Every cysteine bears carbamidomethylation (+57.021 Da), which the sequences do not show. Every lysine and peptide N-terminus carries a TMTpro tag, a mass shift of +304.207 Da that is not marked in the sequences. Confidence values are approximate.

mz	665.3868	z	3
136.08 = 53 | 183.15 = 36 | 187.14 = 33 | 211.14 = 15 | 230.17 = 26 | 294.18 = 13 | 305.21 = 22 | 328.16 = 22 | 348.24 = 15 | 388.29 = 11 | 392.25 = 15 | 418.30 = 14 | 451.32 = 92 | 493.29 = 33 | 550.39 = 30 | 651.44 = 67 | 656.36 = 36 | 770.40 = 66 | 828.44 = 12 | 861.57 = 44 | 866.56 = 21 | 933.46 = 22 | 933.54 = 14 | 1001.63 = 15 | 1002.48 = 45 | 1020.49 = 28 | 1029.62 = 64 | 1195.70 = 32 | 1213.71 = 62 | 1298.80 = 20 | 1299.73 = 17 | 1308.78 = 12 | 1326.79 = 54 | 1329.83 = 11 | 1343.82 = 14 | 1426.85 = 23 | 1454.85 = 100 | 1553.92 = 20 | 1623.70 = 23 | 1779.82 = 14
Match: STYNYSLPITVK
Chance of being right: 0.99
Precursor error: +0.2 ppm
Intensity explained: 48%
Protein: General transcription factor 3C polypeptide 5 (Gtf3c5, Q8R2T8)
Protein's organism: Mus musculus
Measured neutral mass: 1993.139 Da
Residues the ladder does not order: P8-I9
Peak assignments:
136.08 → immonium Y
183.15 → int. LP-CO
211.14 → int. LP
305.21 → whole tag
392.25 → b1
451.32 → y1
493.29 → b2
550.39 → y2
651.44 → y3
656.36 → b3
770.40 → b4
861.57 → y5
933.46 → b5
1002.48 → b6-H2O
1020.49 → b6

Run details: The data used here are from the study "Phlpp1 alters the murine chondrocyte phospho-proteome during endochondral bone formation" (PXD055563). Sampled organism(s): Mus musculus. Recorded for this sample: material: chondrocytes; extract: total protein (unenriched); fraction: 04. Digested with trypsin. The instrument used was Orbitrap Fusion Lumos.